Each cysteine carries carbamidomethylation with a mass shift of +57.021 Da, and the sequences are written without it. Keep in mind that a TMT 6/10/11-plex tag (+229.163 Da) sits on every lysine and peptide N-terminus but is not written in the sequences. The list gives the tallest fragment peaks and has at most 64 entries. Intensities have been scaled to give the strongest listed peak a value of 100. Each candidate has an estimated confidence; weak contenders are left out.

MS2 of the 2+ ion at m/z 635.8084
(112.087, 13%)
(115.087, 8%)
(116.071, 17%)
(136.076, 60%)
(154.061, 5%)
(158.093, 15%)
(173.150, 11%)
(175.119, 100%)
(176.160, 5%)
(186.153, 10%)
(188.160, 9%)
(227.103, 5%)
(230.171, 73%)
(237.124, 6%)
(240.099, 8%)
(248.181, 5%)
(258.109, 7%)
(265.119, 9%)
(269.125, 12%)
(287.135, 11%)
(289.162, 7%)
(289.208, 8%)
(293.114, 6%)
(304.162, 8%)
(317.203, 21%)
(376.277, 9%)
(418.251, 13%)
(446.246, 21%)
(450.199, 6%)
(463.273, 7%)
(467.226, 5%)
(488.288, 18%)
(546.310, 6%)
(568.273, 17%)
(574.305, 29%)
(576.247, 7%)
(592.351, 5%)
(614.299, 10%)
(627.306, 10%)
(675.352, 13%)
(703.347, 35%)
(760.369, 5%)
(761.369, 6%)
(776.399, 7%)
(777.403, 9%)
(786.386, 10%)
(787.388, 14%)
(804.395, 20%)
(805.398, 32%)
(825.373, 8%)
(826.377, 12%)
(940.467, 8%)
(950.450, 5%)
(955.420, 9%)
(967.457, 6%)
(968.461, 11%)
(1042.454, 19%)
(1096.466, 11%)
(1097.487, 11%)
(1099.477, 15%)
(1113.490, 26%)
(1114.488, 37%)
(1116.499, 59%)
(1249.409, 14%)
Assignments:
175.12 → y1 +R
304.16 → y2 +E
467.23 → y3 +Y
568.27 → y4 +T
825.37 → y6 +QE
317.20 → b1 +S
446.25 → b2 +E
574.31 → b3 +Q
703.35 → b4 +E
804.40 → b5 +T
967.46 → b6 +Y
158.09 → y1-NH3
287.14 → y2-NH3
450.20 → y3-NH3
786.39 → b5-H2O
289.21 → a1
418.25 → a2
546.31 → a3
675.35 → a4
776.40 → a5
237.12 → internal TY-CO
240.10 → internal EQ-H2O
258.11 → internal EQ
265.12 → internal TY
293.11 → internal YE
112.09 → immonium R-NH3
136.08 → immonium Y
230.17 → intact tag
Proposed sequence: SEQETYER
Reliability: very high
Also possible: n/a
Chemical formula: C50[13C]4H84N13[15N]O21
Theoretical neutral mass: 1269.6040 Da
Error: -1.4 ppm
Share of listed intensity explained: 54%
Bonds covered: 7 of 7
Protein match: Myosin-5 (MYO5, Q04439)
Residues the ladder does not order: none

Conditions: The origin of the sample is Saccharomyces cerevisiae. Proteolysis: trypsin. The mass spectrometer used for acquisition was Q Exactive.